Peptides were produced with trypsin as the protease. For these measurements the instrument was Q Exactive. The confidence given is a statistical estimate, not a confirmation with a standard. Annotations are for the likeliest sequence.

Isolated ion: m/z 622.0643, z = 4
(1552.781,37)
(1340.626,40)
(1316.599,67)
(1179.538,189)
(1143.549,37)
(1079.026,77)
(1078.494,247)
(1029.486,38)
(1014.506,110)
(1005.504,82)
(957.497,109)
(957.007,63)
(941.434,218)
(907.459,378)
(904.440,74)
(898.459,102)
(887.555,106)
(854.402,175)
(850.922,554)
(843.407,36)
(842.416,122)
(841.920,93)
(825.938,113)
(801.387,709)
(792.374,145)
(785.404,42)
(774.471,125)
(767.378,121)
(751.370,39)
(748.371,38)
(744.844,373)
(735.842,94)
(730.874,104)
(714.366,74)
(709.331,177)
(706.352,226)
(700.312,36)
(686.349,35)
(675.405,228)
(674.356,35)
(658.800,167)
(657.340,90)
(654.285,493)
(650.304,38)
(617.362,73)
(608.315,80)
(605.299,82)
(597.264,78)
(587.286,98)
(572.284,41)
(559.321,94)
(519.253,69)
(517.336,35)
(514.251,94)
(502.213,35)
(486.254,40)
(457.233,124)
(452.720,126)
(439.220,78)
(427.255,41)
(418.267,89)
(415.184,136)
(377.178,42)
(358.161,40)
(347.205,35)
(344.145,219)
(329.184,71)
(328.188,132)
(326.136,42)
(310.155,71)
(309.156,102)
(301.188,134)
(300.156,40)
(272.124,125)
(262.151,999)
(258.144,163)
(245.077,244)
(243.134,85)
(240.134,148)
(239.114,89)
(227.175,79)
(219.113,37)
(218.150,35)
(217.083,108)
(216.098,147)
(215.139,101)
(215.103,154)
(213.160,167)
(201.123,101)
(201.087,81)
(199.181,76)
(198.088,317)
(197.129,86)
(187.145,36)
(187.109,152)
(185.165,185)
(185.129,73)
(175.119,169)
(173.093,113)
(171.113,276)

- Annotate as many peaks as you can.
  internal GL: 171.113
internal AT: 173.093
y1: 175.119
internal LA: 185.129
internal VL-CO: 185.165
internal DV-CO: 187.109
b3-H2O: 198.088
internal SL: 201.123
internal VL: 213.160
internal DV: 215.103
internal LE-CO: 215.139
b3: 216.098
internal ED-CO: 217.083
internal TH: 239.114
internal SGL-H2O: 240.134
internal LE: 243.134
internal ED: 245.077
internal SGL: 258.144
y2: 262.151
internal GLE: 300.156
a4: 301.188
internal EDV-H2O: 326.136
internal DVL: 328.188
b4: 329.184
internal EDV: 344.145
internal LED: 358.161
y3: 377.178
internal GLED: 415.184
internal DVLV: 427.255
internal LEDV: 457.233
y5: 597.264
y6: 654.285
y12 2+: 658.800
y13 2+: 709.331
y14-H2O 2+: 735.842
y14 2+: 744.844
b8: 785.404
y15-H2O 2+: 792.374
y15 2+: 801.387
y16-H2O 2+: 841.920
y16-NH3 2+: 842.416
y16 2+: 850.922
y8: 854.402
y17-H2O 2+: 898.459
y17 2+: 907.459
y9: 941.434
y18 2+: 957.007
y19-H2O 2+: 1005.504
y19 2+: 1014.506
y10: 1078.494
y20 2+: 1079.026
y11: 1179.538
y12: 1316.599

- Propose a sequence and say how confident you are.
  1) ASGLEDVLVLATHTHSSLGGYDSR (prob. 99%)
Apparently also in the isolation window: EAAMFAVLDAHPFDATR (3+, m/z 621.30): b2 201.087, b3 272.124, y3 347.205, y6 706.352, y7 843.407